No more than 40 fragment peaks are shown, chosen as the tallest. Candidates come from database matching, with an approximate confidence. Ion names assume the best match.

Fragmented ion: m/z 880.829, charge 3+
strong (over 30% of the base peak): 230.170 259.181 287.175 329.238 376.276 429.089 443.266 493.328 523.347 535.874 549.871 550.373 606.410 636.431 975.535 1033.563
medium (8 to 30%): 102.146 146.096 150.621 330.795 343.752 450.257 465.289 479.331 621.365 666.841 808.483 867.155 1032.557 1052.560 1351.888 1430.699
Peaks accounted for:
376.276	y1 +K(tmt)
523.347	y2 +F
636.431	y3 +L
808.483	y5 +GD
1052.560	y7 +DE
329.238	b1 +(tmt)-V
343.752	b2 2+ +K(tmt)
493.328	b5 2+ +PTT
549.871	b6 2+ +I
606.410	b7 2+ +I
230.170	whole tag
550.373	b6 2+ isotope
Best match: (tmt)-VK(tmt)PTTIIFDDDEGDLFK(tmt) [almost certain, 99%]
Mods: a TMT 6/10/11-plex tag on the N-terminus, a TMT 6/10/11-plex tag on K2 and a TMT 6/10/11-plex tag on K17
Theoretical neutral mass: 2639.4667 Da
Share of listed intensity explained: 43%
Bonds covered: 10 of 16
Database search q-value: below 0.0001
Residues whose order the peaks leave open: P3-T5, F8-D10, D11-E12, G13-D14

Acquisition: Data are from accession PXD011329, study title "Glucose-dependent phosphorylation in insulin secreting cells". The sample was sourced from Rattus norvegicus. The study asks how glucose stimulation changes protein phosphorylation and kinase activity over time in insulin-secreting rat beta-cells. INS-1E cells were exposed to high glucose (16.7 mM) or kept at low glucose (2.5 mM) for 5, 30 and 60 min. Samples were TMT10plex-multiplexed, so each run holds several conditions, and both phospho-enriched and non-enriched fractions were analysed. Conditions of this sample: strain: INS-1E; material: cell lysate; medium: Krebs-Ringer bicarbonate HEPES buffer; multiplexed conditions: high glucose 16.7 mM and low glucose 2.5 mM at 5, 30 and 60 min. Cleaved with trypsin. The measurements were made on LTQ Orbitrap Elite.